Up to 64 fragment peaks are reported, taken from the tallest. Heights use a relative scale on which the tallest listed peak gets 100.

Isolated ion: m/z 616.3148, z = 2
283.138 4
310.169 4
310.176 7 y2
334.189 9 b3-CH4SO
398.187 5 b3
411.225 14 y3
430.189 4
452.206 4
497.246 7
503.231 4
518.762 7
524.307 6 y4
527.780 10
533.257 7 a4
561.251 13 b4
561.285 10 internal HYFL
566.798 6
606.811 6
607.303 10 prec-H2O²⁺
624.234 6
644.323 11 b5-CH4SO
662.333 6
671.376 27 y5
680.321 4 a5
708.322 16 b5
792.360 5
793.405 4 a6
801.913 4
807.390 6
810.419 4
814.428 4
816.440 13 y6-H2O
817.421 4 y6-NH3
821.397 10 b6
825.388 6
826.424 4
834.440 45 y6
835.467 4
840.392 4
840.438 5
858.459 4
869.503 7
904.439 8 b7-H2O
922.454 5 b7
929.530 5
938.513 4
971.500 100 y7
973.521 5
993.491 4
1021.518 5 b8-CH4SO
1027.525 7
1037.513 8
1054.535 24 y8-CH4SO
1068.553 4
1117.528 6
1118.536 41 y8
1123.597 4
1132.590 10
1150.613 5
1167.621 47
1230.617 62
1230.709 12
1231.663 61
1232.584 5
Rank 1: LM[+15.9949]HYFLTYK
Reliability: 0.99
PTMs: oxidation on M2 | Calculated mass: 1230.6107 Da | Mass error: +3.5 ppm | Bonds covered: 7 of 8 | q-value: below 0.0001 | Measured neutral mass: 1230.615 Da | Order taken from the database: Y8-K9

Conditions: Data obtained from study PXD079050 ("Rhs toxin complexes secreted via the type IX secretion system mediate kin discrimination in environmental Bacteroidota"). Source species: Chryseobacterium nematophagum. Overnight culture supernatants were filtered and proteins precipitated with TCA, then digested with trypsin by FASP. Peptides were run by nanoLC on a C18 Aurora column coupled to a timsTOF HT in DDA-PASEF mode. Conditions of this sample: material: culture supernatant (secreted proteins); time: overnight culture; extract: TCA precipitation. Digest: trypsin. Acquisition was done on timsTOF HT.